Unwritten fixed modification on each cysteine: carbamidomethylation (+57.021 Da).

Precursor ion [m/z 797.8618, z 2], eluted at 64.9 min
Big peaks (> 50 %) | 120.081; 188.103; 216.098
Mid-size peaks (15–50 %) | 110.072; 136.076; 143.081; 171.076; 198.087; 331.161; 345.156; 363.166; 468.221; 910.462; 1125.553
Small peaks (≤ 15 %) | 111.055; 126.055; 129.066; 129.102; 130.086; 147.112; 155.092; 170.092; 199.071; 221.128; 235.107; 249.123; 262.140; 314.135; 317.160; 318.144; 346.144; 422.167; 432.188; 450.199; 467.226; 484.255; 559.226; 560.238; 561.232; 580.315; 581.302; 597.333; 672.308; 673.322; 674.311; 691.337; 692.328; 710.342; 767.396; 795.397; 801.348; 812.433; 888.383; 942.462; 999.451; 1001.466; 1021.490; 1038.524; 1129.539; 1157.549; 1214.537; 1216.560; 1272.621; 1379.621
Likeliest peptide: no confident match
Observed mass: 1593.709 Da

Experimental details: The sample was taken from Taeniopygia guttata. Sample details: run type: fraction series; extract: RIPA buffer protein extract, SDS-PAGE in-gel tryptic digest. The digesting enzyme was trypsin. Run on Q Exactive, fragmented with HCD.